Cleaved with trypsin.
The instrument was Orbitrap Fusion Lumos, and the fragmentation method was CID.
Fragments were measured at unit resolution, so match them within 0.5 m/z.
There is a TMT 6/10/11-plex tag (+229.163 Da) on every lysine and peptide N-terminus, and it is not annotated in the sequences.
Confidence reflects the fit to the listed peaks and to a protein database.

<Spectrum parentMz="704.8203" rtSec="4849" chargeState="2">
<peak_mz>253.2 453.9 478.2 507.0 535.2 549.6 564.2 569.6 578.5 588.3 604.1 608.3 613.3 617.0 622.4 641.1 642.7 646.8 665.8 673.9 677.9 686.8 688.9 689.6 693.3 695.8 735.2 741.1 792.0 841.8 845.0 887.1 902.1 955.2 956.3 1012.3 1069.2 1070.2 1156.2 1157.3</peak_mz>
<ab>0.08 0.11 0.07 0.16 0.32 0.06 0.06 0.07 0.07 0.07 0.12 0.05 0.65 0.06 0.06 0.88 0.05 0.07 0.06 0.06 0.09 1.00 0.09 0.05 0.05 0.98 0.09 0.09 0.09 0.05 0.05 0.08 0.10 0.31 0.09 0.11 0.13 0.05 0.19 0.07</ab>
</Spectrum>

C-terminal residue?
F, that is, phenylalanine.

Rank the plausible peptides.
GGYGGGGGYGGSSF
Confidence: confident, 99%

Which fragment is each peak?
453.9 y5, 507.0 b3, 564.2 b4, 617.0 y6, 673.9 y7, 677.9 b6, 695.8 parent-H2O^2, 735.2 b7, 792.0 b8, 845.0 y10, 902.1 y11, 955.2 b9, 956.3 b9 iso1, 1012.3 b10, 1069.2 b11, 1070.2 b11 iso1, 1156.2 b12, 1157.3 b12 iso1

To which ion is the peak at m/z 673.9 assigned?
It is y7 at m/z 673.9: the last 7 residues (GYGGSSF), charge 1+.

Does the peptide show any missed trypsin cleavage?
Missed cleavages: none.